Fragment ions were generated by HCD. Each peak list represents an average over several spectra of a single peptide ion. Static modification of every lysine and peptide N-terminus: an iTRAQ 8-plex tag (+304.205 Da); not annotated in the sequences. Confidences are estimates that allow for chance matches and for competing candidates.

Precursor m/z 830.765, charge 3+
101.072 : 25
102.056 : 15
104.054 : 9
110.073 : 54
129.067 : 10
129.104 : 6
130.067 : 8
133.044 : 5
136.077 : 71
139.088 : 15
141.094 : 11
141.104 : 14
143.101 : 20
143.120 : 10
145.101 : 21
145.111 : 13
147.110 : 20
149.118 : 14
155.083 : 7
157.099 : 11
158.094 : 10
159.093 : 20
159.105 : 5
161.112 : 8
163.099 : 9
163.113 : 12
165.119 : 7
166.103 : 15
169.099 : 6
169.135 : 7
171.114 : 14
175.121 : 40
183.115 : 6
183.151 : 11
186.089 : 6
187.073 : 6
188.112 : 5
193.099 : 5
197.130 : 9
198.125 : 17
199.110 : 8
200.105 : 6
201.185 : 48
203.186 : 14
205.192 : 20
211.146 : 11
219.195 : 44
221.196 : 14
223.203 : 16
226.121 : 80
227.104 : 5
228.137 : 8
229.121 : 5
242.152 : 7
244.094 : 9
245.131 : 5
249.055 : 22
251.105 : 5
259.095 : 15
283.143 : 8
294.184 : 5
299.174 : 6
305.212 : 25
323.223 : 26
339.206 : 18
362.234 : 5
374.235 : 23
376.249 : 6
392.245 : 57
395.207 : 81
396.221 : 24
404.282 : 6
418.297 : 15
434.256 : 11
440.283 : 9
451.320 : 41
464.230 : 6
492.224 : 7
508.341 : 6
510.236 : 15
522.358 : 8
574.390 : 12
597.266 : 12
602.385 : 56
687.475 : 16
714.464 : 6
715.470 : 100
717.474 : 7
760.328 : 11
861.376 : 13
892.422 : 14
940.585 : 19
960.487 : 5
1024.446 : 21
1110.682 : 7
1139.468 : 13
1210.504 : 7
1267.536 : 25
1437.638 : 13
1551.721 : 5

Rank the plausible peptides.
SPLLPQLGLGADYTYSN[Deamidated]GYR
Confidence in the match: 99%

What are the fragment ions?
101.072 imm. Q | 136.077 imm. Y | 158.094 y(1)-17 | 175.121 y(1) | 228.137 int. GLG | 242.152 int. LGA | 244.094 int. GAD | 299.174 int. QLG | 305.212 whole tag | 339.206 int. LPQ | 392.245 b(1) | 395.207 y(3) | 396.221 int. PQLG | 492.224 y(4)-18 | 510.236 y(4) | 574.390 a(3) | 597.266 y(5) | 602.385 b(3) | 687.475 a(4) | 715.470 b(4) | 760.328 y(6) | 861.376 y(7) | 940.585 b(6) | 1024.446 y(8) | 1110.682 b(8) | 1139.468 y(9) | 1210.504 y(10) | 1267.536 y(11) | 1437.638 y(13)